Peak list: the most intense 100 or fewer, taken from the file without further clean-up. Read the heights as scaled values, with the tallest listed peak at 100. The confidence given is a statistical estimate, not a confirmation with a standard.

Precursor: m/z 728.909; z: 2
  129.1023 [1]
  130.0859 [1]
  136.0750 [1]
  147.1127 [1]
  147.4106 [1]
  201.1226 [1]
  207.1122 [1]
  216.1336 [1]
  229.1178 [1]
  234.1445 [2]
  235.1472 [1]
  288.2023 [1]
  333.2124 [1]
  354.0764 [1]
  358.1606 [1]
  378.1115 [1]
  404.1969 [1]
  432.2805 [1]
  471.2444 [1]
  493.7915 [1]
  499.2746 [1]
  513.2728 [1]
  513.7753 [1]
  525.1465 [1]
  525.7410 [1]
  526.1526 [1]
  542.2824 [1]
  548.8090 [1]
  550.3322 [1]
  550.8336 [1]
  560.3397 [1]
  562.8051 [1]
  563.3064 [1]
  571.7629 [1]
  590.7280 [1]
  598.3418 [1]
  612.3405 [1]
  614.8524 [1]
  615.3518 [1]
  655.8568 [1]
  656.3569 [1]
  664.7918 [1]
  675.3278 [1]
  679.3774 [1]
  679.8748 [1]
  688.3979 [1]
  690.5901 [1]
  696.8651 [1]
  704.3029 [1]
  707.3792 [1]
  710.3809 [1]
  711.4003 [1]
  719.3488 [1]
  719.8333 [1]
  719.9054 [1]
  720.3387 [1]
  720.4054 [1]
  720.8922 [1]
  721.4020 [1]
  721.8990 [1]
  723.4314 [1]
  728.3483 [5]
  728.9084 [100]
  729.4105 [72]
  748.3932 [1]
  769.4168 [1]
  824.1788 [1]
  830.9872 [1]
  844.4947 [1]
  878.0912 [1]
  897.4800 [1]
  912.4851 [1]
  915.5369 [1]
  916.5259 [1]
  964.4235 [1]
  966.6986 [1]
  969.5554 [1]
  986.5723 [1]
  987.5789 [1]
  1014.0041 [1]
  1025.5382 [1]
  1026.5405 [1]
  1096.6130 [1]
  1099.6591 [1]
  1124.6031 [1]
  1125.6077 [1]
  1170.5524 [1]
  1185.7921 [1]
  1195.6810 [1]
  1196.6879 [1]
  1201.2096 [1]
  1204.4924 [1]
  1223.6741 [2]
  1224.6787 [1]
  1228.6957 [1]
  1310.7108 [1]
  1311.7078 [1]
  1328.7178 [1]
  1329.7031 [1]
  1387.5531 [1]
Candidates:
* VEELAARGAQVVSK - high
Chemical formula: C62H109N19O21
Calculated monoisotopic mass: 1455.8045 Da
Explained intensity: 95%
Backbone bonds with an ion: 12 of 13
Neutral mass: 1455.803 Da
Peak assignments: 728.91 = precursor++ | 729.41 = precursor++ isotope | 234.14 = y2 | 1223.67 = b12 | 1124.60 = b11 | 719.91 = precursor-H2O++ | 614.85 = y12++ | 1224.68 = b12 isotope | 333.21 = y3 | 562.81 = b11++ | 513.27 = b10++ | 720.41 = precursor-H2O++ isotope | 1025.54 = b10 | 563.31 = b11++ isotope | 550.33 = y11++ | 1310.71 = b13 | 147.11 = y1 | 615.35 = y12++ isotope | 1125.61 = b11 isotope | 129.10 = y1-H2O | 513.78 = b10++ isotope | 986.57 = y10 | 1311.71 = b13 isotope | 216.13 = y2-H2O | 432.28 = y4 | 358.16 = b3 | 655.86 = b13++ | 679.38 = y13++ | 612.34 = b12++ | 1026.54 = b10 isotope | 229.12 = b2 | 1195.68 = a12 | 769.42 = b7 | 550.83 = y11++ isotope | 915.54 = y9 | 201.12 = a2 | 1096.61 = a11 | 688.40 = y7 | 130.09 = y1-NH3 | 897.48 = b9 | 1228.70 = y12 | 1099.66 = y11 | 560.34 = y5 | 679.87 = y13++ isotope | 471.24 = b4 | 656.36 = b13++ isotope | 235.15 = y2 isotope | 987.58 = y10 isotope | 969.56 = y10-NH3 | 1196.69 = a12 isotope | 844.49 = y8 | 493.79 = y10++ | 542.28 = b5

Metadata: Ions fragmented via HCD. Origin: chemical peptide synthesis.